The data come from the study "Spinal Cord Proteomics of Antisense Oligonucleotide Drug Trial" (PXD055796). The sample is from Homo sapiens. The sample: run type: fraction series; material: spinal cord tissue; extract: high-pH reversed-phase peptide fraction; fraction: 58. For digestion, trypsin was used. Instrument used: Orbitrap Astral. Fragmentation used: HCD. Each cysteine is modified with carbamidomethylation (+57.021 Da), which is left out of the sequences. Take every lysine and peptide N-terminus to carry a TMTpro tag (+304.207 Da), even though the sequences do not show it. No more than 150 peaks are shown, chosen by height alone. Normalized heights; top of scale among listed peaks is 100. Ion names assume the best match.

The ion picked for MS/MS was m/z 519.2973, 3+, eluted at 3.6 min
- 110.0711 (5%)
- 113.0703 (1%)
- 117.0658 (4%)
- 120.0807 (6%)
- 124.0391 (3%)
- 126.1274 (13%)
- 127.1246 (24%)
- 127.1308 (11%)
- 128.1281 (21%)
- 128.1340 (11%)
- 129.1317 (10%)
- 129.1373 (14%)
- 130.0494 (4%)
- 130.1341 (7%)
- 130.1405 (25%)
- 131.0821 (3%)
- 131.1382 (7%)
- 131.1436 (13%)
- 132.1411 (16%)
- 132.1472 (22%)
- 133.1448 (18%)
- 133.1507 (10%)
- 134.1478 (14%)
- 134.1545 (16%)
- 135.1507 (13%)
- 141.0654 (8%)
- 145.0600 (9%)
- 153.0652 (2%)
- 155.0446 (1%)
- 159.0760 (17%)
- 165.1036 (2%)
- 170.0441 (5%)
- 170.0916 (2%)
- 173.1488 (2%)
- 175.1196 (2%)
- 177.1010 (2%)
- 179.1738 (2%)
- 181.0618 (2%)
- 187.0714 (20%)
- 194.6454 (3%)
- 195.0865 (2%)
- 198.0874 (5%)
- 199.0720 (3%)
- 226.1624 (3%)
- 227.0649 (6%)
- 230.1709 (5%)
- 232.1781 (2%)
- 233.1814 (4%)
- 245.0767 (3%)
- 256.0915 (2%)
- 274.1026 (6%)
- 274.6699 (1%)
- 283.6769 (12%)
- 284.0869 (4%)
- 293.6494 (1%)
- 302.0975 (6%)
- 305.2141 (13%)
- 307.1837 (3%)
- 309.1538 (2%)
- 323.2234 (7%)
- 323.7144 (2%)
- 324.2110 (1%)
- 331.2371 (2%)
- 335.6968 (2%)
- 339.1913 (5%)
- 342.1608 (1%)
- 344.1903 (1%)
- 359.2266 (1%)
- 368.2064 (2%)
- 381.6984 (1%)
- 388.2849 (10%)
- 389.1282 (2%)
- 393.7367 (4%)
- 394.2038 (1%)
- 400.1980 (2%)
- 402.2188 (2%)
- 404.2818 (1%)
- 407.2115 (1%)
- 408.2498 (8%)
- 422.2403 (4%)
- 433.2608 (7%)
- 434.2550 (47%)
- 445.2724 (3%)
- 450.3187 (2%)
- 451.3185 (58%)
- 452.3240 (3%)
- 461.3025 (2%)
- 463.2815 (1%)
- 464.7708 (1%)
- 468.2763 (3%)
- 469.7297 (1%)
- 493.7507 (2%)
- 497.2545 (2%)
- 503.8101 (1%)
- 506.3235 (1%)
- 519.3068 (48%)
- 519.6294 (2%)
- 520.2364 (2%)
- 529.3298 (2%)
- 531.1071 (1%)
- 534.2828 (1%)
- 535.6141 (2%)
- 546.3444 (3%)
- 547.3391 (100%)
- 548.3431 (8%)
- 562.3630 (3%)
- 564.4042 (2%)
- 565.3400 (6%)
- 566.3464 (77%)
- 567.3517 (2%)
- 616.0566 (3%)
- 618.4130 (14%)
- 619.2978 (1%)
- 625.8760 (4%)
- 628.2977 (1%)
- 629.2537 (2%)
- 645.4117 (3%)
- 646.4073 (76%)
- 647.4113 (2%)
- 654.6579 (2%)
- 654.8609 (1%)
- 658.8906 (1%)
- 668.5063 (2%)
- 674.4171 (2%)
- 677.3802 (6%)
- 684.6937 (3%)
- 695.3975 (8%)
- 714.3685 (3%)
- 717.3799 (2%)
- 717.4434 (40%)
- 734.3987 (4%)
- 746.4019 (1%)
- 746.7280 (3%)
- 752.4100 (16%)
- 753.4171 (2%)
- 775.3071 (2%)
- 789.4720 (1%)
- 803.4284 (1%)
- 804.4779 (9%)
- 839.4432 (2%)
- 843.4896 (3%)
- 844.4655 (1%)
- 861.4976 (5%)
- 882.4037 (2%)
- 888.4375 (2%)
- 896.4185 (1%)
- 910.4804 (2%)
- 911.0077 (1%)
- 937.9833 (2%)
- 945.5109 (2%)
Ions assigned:
451.3185  y1
226.1624  y1++
566.3464  y2
283.6769  y2++
752.4100  y4
839.4432  y5
910.4804  y6
434.2550  b1
547.3391  b2
646.4073  b3
717.4434  b4
804.4779  b5
861.4976  b6
677.3802  y3-H2O
339.1913  y3-H2O++
734.3987  y4-H2O
529.3298  b2-H2O
843.4896  b6-H2O
618.4130  a3
117.0658  SG-CO internal
131.0821  AS-CO internal
141.0654  AS-H2O internal
145.0600  SG internal
159.0760  AS internal
187.0714  GE internal
227.0649  EN(+0.98)-H2O internal
245.0767  EN(+0.98) internal
256.0915  SGE-H2O internal
274.1026  SGE internal
284.0869  GEN(+0.98)-H2O internal
302.0975  GEN(+0.98) internal
389.1282  SGEN(+0.98) internal
305.2141  tag ion
126.1274  reporter ion
127.1246  reporter ion
127.1308  reporter ion
128.1281  reporter ion
128.1340  reporter ion
129.1317  reporter ion
129.1373  reporter ion
130.1341  reporter ion
130.1405  reporter ion
131.1382  reporter ion
131.1436  reporter ion
132.1411  reporter ion
132.1472  reporter ion
133.1448  reporter ion
133.1507  reporter ion
134.1478  reporter ion
134.1545  reporter ion
135.1507  reporter ion
452.3240  y1 iso1
548.3431  b2 iso1
567.3517  y2 iso1
647.4113  b3 iso1
753.4171  y4 iso1
Top hit: ELVASGEN(+0.98)K - 0.99
Modifications: deamidation on N8
Molecular formula: C55[13C]14H116N12[15N]4O23
Calculated monoisotopic mass: 1554.8750 Da
Share of listed intensity explained: 75%
Cleavages seen: 8 of 8
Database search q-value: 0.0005
Protein match: Glutaminase kidney isoform, mitochondrial (GLS, O94925)
Protein positions: 122-130
Precursor neutral mass: 1554.870 Da
Stretches of unproven order: none